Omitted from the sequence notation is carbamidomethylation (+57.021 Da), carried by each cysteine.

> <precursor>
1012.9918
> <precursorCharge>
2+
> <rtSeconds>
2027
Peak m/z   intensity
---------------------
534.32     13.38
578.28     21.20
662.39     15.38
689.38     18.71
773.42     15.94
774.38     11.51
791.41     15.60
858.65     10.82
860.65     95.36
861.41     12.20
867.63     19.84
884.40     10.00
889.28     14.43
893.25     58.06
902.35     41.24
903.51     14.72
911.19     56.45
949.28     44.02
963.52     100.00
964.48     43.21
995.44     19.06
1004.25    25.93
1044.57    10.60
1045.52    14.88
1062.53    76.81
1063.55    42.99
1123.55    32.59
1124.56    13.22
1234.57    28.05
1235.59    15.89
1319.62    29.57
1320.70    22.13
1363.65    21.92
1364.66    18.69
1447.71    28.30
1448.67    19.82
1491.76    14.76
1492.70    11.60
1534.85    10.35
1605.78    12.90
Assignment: KYEIKEGDCPVQSGKTW
Conf.: 0.99
Modified residues: only the fixed ones; Formula: C89H137N23O29S; Intensity explained: 88%; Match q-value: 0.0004; Protein match: Kininogen-1 (KNG1, P01042); Organism: Homo sapiens
Ion assignments: y(5) = 578.28; y(8) = 902.35; y(9) = 1062.53; y(11) = 1234.57; y(12) = 1363.65; y(13) = 1491.76; y(15)²⁺ = 867.63; y(16)²⁺ = 949.28; b(4) = 534.32; b(5) = 662.39; b(6) = 791.41; b(8) = 963.52; b(9) = 1123.55; b(11) = 1319.62; b(12) = 1447.71; b(13) = 1534.85; b(15)²⁺ = 860.65; b(16)²⁺ = 911.19; y(6)-NH3 = 689.38; y(8)-H2O = 884.40; y(9)-H2O = 1044.57; y(9)-NH3 = 1045.52; y(15)-H2O²⁺ = 858.65; b(6)-H2O = 773.42; prec-H2O²⁺ = 1004.25; y(8) iso1 = 903.51; b(8) iso1 = 964.48; y(9) iso1 = 1063.55; b(9) iso1 = 1124.56; y(11) iso1 = 1235.59; b(11) iso1 = 1320.70; y(12) iso1 = 1364.66; b(12) iso1 = 1448.67; y(13) iso1 = 1492.70

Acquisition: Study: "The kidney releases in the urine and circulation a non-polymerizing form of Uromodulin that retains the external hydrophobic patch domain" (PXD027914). The origin of the sample is Homo sapiens. Recorded for this sample: method: Orbitrap Fusion Lumos, chymotrypsin digest, CID. The proteins had been digested by chymotrypsin. The method of fragmentation was CID. Fragment tolerance: 0.5 m/z.